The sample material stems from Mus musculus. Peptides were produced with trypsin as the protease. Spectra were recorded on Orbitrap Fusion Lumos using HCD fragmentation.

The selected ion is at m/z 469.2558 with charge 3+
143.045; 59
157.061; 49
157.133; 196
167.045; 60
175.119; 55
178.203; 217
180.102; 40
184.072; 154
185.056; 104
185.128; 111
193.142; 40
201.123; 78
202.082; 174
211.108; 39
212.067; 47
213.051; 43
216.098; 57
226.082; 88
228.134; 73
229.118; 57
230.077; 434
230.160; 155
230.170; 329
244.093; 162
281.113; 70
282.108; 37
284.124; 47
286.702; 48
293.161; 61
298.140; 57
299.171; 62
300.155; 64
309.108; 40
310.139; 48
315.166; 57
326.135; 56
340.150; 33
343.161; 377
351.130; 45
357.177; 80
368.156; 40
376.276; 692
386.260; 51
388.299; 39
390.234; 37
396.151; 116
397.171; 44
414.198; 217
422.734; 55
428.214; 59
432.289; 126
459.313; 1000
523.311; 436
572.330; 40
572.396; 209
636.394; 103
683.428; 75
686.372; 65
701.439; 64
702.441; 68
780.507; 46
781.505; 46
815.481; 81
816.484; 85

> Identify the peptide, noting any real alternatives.
NDIAINELM[Oxidation]K[TMT6plex] [very high]

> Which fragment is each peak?
202.082 is a2, 212.067 is b2-18, 213.051 is b2-17, 230.077 is b2, 230.170 is intact tag, 299.171 is int AIN, 300.155 is int DIA, 315.166 is a3, 326.135 is b3-17, 343.161 is b3, 357.177 is int INE, 376.276 is y1, 397.171 is b4-17, 414.198 is b4, 428.214 is int AINE, 459.313 is y2-64, 523.311 is y2, 572.396 is y3-64, 636.394 is y3, 701.439 is y4-64, 815.481 is y5-64, 816.484 is y5-64 13C

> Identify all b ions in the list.
b2, b3 and b4.

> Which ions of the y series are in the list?
y1, y2 and y3.